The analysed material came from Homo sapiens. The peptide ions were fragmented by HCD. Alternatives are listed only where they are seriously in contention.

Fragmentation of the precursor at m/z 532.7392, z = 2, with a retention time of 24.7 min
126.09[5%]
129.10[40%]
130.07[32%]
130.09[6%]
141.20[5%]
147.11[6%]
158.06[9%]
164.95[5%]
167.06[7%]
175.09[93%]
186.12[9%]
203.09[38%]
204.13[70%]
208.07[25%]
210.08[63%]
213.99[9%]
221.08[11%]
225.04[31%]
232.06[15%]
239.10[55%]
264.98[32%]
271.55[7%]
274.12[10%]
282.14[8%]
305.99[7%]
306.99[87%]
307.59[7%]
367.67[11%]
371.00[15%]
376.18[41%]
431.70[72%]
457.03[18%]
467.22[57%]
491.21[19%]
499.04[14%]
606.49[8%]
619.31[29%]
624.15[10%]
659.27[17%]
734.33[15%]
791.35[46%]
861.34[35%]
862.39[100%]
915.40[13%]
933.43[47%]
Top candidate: MAAGDKDGDGK, 99%
Mods: none
Formula: C41H69N13O18S
Theoretical neutral mass: 1063.4604 Da
Explained intensity: 59%
Protein: Parvalbumin alpha (PVALB, P20472)
Species: Homo sapiens
Peak assignments: 147.11 y1; 204.13 y2; 376.18 y4; 491.21 y5; 619.31 y6; 734.33 y7; 367.67 y7++; 791.35 y8; 862.39 y9; 431.70 y9++; 933.43 y10; 467.22 y10++; 203.09 b2; 274.12 b3; 861.34 b9; 129.10 y1-H2O; 130.09 y1-NH3; 186.12 y2-H2O; 175.09 a2